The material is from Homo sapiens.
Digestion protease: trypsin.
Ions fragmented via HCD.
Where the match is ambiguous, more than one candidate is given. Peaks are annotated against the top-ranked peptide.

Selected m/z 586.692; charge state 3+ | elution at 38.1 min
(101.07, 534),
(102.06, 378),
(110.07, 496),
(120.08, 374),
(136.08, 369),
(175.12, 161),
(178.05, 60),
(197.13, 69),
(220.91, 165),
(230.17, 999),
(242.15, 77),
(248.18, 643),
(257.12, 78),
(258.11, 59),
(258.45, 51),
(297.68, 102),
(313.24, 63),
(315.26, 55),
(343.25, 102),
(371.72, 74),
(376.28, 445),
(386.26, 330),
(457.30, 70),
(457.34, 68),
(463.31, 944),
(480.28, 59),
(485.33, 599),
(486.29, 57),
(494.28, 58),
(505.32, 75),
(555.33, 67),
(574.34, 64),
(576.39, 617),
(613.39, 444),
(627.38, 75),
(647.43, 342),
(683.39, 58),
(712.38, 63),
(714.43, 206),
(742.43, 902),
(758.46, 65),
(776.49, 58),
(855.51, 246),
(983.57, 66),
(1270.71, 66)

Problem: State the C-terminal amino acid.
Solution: K = lysine.

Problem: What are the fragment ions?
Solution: 376.28 [y1 +K[TMT6plex]], 463.31 [y2 +S], 576.39 [y3 +I], 647.43 [y4 +A], 386.26 [b2 +[TMT6plex]-GV], 485.33 [b3 +V], 613.39 [b4 +Q], 742.43 [b5 +E], 855.51 [b6 +L], 983.57 [b7 +Q], 758.46 [y5-NH3], 457.34 [a3], 714.43 [a5], 242.15 [internal LQ], 257.12 [internal QQ], 258.11 [internal QE], 101.07 [Q immonium], 102.06 [E immonium], 230.17 [intact tag]

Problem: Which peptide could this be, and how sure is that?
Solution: {"[TMT6plex]-GVVQELQQAISK[TMT6plex]": "99%"}

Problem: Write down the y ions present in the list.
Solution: y1, y2, y3 and y4.

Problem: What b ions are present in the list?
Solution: b2, b3, b4, b5, b6 and b7.